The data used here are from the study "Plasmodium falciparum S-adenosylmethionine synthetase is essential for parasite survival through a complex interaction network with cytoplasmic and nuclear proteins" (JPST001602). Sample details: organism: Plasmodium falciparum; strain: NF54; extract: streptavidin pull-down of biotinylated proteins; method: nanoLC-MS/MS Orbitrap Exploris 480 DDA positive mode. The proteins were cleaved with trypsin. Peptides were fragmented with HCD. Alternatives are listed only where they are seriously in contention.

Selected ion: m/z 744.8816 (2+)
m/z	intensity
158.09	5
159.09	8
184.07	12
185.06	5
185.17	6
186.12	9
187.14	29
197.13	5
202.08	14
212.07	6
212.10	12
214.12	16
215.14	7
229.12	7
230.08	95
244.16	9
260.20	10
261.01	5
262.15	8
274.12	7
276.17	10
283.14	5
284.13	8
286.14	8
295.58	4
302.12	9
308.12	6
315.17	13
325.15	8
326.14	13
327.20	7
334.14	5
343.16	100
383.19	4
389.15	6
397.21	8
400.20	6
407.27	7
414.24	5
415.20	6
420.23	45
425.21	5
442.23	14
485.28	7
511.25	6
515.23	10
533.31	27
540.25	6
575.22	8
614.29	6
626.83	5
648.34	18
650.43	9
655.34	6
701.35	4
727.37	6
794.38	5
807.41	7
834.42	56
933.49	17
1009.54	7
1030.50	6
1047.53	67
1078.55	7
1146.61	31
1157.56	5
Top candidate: NDLVNVWDIC(cam)LK
Confidence in the match: 99%
PTMs: carbamidomethylation on C10
Elemental formula: C66H105N17O20S
Precursor error: +3.0 ppm
Matched intensity: 71%
Cleavages seen: 9 of 11
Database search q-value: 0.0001
Assignments:
imm W 159.09
VN-28 internal 186.12
a2 202.08
b2-18 212.07
VN internal 214.12
DL internal 229.12
b2 230.08
y2 260.20
IC(cam) internal 274.12
WD internal 302.12
a3 315.17
b3-18 325.15
b3-17 326.14
LVN internal 327.20
b3 343.16
DIC(cam) internal 389.15
NVW internal 400.20
WDI internal 415.20
y3 420.23
b4 442.23
NVWD internal 515.23
y4 533.31
y5 648.34
b6 655.34
y6 834.42
y7 933.49
y8-17 1030.50
y8 1047.53
y9 1146.61